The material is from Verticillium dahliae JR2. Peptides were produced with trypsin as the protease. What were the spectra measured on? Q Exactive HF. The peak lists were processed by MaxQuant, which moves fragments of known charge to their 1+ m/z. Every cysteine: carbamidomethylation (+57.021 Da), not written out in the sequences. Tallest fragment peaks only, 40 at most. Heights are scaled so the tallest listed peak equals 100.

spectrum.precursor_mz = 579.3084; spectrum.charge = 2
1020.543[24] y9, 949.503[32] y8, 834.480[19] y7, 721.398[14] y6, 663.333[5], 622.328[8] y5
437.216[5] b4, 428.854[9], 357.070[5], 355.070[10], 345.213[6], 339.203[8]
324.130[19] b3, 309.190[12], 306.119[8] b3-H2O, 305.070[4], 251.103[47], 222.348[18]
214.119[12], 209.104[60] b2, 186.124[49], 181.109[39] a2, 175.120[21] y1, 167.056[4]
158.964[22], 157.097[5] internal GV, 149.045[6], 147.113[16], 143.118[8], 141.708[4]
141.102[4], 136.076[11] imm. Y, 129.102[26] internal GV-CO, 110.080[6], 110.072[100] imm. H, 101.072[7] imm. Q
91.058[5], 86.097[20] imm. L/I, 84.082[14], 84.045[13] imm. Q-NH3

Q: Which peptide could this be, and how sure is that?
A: HADIVYGVQR
ID confidence: confident, 99%
Not ruled out: n/a

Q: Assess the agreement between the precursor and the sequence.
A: m/z calculated: 579.3067. Resulting error: +2.9 ppm.

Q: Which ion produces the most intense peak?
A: That's imm. H at m/z 110.072, in other words the immonium ion of histidine.

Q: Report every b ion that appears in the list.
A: b2, b3 and b4.